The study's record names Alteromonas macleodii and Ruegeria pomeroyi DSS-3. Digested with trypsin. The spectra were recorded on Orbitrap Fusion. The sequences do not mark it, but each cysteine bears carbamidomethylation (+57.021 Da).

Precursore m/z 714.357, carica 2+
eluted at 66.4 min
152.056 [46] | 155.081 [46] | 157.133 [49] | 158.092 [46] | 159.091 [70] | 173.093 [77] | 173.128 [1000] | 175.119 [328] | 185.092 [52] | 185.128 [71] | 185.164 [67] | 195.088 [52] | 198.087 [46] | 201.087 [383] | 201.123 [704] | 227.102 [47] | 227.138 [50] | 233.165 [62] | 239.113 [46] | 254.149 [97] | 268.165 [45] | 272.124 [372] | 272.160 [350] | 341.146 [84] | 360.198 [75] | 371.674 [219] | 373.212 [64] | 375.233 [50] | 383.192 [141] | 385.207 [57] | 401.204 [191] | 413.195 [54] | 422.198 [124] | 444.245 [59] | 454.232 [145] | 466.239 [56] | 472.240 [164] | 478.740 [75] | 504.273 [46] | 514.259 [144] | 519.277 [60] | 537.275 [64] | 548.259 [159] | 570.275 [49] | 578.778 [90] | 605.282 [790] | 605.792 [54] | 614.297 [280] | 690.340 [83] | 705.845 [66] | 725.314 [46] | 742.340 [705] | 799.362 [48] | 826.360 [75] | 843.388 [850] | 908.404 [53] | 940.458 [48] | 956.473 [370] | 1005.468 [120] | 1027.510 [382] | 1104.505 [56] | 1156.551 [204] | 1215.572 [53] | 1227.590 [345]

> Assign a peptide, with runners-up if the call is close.
SIAEALTHGGMANR (prob. 99%)

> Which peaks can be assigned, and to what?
{"173.128": "a2", "843.388": "y8", "605.282": "y6", "742.340": "y7", "201.123": "b2", "201.087": "AE internal", "1027.510": "y10", "272.124": "AEA internal", "956.473": "y9", "272.160": "b3", "1227.590": "y12", "175.119": "y1", "614.297": "y12(2+)", "371.674": "y7(2+)", "1156.551": "y11", "401.204": "b4", "472.240": "b5", "548.259": "y5", "454.232": "b5-H2O", "514.259": "y10(2+)", "383.192": "b4-H2O", "422.198": "y8(2+)", "254.149": "b3-H2O", "578.778": "y11(2+)", "173.093": "AE-CO internal", "360.198": "y3", "478.740": "y9(2+)", "826.360": "y8-NH3", "185.128": "IA internal", "705.845": "precursor-NH3(2+)", "444.245": "a5", "385.207": "IAEA internal", "413.195": "y8-H2O(2+)", "195.088": "HG internal", "570.275": "b12(2+)", "157.133": "IA-CO internal", "158.092": "y1-NH3", "725.314": "y7-NH3", "239.113": "TH internal"}